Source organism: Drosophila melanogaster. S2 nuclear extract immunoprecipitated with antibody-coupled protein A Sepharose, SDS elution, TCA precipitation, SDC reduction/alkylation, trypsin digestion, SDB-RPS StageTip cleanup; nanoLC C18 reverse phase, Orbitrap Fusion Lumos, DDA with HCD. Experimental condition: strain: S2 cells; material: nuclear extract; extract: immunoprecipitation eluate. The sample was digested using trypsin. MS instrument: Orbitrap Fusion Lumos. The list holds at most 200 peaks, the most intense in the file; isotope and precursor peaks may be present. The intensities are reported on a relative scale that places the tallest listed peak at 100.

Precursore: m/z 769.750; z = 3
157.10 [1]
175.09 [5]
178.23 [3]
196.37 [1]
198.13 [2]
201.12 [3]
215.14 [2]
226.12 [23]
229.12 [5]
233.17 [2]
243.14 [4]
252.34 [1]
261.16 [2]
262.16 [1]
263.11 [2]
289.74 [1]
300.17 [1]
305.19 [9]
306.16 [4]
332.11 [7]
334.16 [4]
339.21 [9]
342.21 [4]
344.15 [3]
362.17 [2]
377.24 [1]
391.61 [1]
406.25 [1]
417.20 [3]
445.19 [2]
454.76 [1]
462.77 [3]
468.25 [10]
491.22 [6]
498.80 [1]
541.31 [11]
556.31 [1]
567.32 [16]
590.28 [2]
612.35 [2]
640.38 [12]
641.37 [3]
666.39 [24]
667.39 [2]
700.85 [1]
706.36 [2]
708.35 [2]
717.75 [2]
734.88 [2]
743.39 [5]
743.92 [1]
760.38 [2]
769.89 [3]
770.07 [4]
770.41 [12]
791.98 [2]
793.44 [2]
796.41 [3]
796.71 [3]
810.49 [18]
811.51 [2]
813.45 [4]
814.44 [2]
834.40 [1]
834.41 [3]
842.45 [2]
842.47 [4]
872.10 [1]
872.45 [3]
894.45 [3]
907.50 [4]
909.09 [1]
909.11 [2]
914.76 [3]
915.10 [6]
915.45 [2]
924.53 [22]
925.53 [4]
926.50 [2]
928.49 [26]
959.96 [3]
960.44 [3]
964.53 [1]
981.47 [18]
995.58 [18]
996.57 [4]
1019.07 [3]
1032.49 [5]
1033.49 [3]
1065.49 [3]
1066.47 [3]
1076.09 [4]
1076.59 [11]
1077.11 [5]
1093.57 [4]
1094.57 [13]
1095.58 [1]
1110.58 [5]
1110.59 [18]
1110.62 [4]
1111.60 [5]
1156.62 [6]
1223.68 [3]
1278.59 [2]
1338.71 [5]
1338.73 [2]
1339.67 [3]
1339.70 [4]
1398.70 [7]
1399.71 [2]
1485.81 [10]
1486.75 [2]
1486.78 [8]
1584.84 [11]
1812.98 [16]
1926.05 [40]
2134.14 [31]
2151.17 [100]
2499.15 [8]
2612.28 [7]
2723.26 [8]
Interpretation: GVPQIEVVFDIDANGIVHVSAK
Confidence in the match: 99%
Bonds covered: 16 of 21
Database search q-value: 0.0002
Stretches of unproven order: G1-V2, P3-Q4, H18-V19, S20-K22
Explained peaks: 157.10 -> b(2), 198.13 -> int. PQ-CO, 201.12 -> y(2)-NH3, 215.14 -> int. IE-CO, 226.12 -> int. PQ, 229.12 -> int. EV, 243.14 -> int. IE, 262.16 -> y(5)-H2O++, 263.11 -> int. FD, 305.19 -> y(3), 339.21 -> int. PQI, 342.21 -> int. IEV, 344.15 -> int. DID, 362.17 -> int. VFD, 377.24 -> y(7)++, 462.77 -> y(9)++, 468.25 -> int. PQIE, 491.22 -> int. FDID, 541.31 -> y(5), 567.32 -> int. PQIEV, 612.35 -> y(12)++, 640.38 -> y(6), 666.39 -> int. PQIEVV, 734.88 -> y(14)-NH3++, 743.39 -> y(14)++, 810.49 -> y(8), 842.45 -> y(16)++, 907.50 -> y(9)-NH3, 924.53 -> y(9), 925.53 -> y(9) isotope, 995.58 -> y(10), 1076.09 -> y(20)++, 1093.57 -> y(11)-NH3, 1110.59 -> y(11), 1111.60 -> y(11) isotope, 1223.68 -> y(12), 1338.71 -> y(13), 1485.81 -> y(14), 1584.84 -> y(15), 1812.98 -> y(17), 1926.05 -> y(18), 2134.14 -> y(20)-NH3, 2151.17 -> y(20)